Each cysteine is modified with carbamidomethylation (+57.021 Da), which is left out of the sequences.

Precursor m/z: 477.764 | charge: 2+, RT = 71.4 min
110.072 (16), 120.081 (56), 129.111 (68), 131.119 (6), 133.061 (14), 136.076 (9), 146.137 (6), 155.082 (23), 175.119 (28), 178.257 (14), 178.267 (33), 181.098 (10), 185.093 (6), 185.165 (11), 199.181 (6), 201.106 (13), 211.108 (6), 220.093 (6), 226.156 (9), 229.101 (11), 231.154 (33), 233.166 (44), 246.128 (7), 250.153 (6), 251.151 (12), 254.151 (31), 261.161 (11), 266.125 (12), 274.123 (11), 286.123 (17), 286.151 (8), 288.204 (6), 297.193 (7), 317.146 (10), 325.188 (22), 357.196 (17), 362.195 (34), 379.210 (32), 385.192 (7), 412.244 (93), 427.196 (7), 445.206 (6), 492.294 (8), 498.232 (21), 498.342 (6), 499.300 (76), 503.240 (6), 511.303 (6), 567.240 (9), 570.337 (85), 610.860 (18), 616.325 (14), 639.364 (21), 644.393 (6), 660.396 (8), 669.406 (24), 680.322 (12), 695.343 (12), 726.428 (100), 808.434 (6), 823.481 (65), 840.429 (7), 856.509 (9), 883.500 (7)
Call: MPGVAPLNR - 99%
Elemental formula: C41H71N13O11S
Calculated monoisotopic mass: 953.5117 Da
Bond coverage: 6 of 8
Protein's organism: Rhizobium etli
Order taken from the database: P6-N8
Assignments: internal-PG 155.082; y1 175.119; a2 201.106; b2 229.101; y4^2 250.153; internal-PGV 254.151; b3 286.123; internal-PLN 325.188; a4 357.196; b4 385.192; y8^2 412.244; y4 499.300; y5 570.337; y6 669.406; y7 726.428; y8 823.481

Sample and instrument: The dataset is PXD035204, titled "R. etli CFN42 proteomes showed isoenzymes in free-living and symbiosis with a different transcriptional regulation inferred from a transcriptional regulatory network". The sample analysed here came from Rhizobium etli CFN 42. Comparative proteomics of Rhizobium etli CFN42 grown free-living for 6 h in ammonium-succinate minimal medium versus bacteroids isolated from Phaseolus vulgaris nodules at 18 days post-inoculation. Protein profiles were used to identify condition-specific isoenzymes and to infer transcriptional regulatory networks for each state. Sample conditions: strain: CFN42; material: free-living cells; setting: free-living culture; time: 6 h growth; medium: minimal medium with ammonium chloride and succinate. The sample was digested using trypsin. Peptides were fragmented with HCD and the spectra were recorded on LTQ.